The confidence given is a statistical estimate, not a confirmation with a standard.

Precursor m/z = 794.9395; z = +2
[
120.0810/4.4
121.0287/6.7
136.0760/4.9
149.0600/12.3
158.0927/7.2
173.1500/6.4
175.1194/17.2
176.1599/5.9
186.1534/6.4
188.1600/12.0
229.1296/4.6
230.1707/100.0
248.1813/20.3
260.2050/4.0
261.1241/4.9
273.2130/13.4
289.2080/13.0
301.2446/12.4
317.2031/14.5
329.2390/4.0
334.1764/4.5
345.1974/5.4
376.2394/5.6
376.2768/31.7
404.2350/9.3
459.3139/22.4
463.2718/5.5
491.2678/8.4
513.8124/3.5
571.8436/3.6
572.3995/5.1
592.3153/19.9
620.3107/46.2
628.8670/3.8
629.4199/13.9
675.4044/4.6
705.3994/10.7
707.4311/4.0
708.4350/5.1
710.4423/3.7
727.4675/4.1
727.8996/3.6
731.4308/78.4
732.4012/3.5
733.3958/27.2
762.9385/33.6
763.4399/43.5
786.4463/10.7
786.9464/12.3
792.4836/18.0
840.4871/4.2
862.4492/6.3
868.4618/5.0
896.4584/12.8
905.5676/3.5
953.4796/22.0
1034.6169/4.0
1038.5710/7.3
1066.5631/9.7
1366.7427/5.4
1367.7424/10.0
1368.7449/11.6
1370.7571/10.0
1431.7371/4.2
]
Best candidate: [TMT6plex]-SSSEIYGLM[Oxidation]K[TMT6plex]
Match confidence: very high, 99%
Modifications: a TMT 6/10/11-plex tag on the N-terminus, oxidation on M9 and a TMT 6/10/11-plex tag on K10
Molecular formula: C64[13C]8H119N13[15N]2O22S
Monoisotopic mass: 1587.8584 Da
Matched intensity: 60%
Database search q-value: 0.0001
Measured neutral mass: 1587.864 Da
Fragment annotation: {"immonium Y": 136.0760, "tag ion": 230.1707, "a1+": 289.2080, "b1+": 317.2031, "int IYG": 334.1764, "a2+": 376.2394, "y1+": 376.2768, "b2+": 404.2350, "y2-CH4SO+": 459.3139, "a3+": 463.2718, "b3+": 491.2678, "y3-CH4SO+": 572.3995, "a4+": 592.3153, "b4+": 620.3107, "y4-CH4SO+": 629.4199, "y4-H2O+": 675.4044, "a5+": 705.3994, "b5+": 733.3958, "parent-CH4SO++": 762.9385, "parent-CH4SO++ 13C": 763.4399, "y5-CH4SO+": 792.4836, "a6+": 868.4618, "b6+": 896.4584, "y6-CH4SO+": 905.5676, "b7+": 953.4796, "y7-CH4SO+": 1034.6169, "a8+": 1038.5710, "b8+": 1066.5631}

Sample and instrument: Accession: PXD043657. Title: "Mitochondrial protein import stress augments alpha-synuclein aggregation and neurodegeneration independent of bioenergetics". Biological source: Mus musculus. The sample: material: spinal cord, Triton X-100 insoluble fraction; extract: 0.5% Triton X-100 insoluble fraction. Proteins were proteolysed with trypsin. Acquisition was done on Orbitrap Fusion Lumos.